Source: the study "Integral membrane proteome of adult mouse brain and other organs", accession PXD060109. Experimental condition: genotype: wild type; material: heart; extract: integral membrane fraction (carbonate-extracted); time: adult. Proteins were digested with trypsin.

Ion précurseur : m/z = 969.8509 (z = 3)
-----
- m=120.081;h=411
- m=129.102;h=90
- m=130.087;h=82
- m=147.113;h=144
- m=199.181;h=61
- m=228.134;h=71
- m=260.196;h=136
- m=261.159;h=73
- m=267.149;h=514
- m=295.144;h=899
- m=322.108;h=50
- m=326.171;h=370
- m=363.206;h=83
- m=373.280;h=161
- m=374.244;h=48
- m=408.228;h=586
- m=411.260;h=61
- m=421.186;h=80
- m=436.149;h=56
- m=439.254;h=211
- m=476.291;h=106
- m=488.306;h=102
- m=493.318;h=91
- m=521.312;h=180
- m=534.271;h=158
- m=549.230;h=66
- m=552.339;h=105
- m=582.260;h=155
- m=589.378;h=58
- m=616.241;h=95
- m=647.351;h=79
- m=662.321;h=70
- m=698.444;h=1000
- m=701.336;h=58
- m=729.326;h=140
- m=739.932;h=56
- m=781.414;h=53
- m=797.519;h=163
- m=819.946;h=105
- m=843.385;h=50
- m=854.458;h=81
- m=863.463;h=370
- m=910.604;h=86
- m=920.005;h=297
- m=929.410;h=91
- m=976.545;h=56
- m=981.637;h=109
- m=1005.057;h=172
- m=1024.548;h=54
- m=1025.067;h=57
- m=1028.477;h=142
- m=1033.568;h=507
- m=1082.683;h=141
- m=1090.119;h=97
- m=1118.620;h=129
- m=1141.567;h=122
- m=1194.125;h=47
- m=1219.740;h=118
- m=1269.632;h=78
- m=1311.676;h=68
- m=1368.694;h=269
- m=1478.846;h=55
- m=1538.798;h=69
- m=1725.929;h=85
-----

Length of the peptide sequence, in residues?
Number of residues: 27.

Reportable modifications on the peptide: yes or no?
Yes, list trioxidation on C5 and carbamidomethylation on C13.

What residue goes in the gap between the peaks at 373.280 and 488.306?
Delta = 115.026; match: aspartate (D) (residue mass 115.027).

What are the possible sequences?
* FFLLC(triox)GLGGIISC(cam)GTTHTALVPLDLIK, 0.90

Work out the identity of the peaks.
- y1, 147.113
- y2, 260.196
- y3, 373.280
- y4, 488.306
- y6, 698.444
- y7, 797.519
- y8, 910.604
- y9, 981.637
- y10, 1082.683
- y11, 1219.740
- y14, 1478.846
- y14(2+), 739.932
- y15(2+), 819.946
- y16, 1725.929
- y16(2+), 863.463
- y17(2+), 920.005
- y18(2+), 976.545
- y19(2+), 1005.057
- y20(2+), 1033.568
- y21(2+), 1090.119
- y22(2+), 1118.620
- y23(2+), 1194.125
- b2, 295.144
- b3, 408.228
- b4, 521.312
- b6, 729.326
- y1-H2O, 129.102
- y1-NH3, 130.087
- y16-H2O(2+), 854.458
- a2, 267.149
- a4, 493.318
- a6, 701.336
- int GLG, 228.134
- int FL, 261.159
- int LC(triox)G, 322.108
- int PLD, 326.171
- int FLL, 374.244
- int PLDL, 439.254
- int PLDLI, 552.339
- Imm-F, 120.081